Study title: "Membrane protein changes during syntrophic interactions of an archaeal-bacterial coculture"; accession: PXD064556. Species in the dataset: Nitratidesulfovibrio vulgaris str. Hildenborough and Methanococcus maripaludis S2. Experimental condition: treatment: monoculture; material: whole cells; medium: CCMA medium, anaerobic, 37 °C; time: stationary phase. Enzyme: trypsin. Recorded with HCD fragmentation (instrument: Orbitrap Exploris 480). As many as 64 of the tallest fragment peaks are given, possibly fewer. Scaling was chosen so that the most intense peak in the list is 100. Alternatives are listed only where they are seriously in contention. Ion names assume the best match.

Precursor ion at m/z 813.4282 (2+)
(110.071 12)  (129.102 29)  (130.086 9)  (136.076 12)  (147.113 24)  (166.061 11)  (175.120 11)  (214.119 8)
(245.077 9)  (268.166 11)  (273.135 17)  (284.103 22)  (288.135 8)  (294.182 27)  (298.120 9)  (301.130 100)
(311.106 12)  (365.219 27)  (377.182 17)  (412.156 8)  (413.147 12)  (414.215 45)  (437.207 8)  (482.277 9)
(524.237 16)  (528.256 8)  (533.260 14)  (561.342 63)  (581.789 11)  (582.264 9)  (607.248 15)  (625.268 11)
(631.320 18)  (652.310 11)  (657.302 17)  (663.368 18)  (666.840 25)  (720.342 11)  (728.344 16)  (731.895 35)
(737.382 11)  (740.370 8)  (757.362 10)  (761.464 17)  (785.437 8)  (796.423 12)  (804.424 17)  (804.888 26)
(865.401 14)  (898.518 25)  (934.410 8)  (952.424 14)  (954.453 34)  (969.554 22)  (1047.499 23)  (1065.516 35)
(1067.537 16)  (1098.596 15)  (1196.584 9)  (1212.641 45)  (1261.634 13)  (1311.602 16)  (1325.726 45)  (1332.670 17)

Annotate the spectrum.
y1 147.11
y2 294.18
y3 365.22
y5 561.34
y7 761.46
y8 898.52
y9 969.55
y10 1098.60
y11 1212.64
y12 1325.73
y12++ 663.37
y13++ 731.90
b2 301.13
b3 414.22
b4 528.26
b5 657.30
b6 728.34
b7 865.40
b8 952.42
b9 1065.52
b9++ 533.26
b10++ 581.79
b11 1261.63
b11++ 631.32
b12 1332.67
b12++ 666.84
b13++ 740.37
y1-H2O 129.10
y1-NH3 130.09
b8-H2O 934.41
b9-H2O 1047.50
a2 273.14
parent-H2O++ 804.42
int PVA 268.17
imm H 110.07
imm Y 136.08

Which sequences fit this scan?
YHINEAHSLPVAFK, probability 99%

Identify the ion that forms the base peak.
The annotation at m/z 301.130 is b2, which stands for the first 2 residues (YH), charge 1+.

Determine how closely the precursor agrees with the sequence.
Error +3.5 ppm vs. calculated m/z 813.4254.

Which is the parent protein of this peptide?
Glycogen phosphorylase (glgP, Q6LXX5, Methanococcus maripaludis), residues 162 to 175.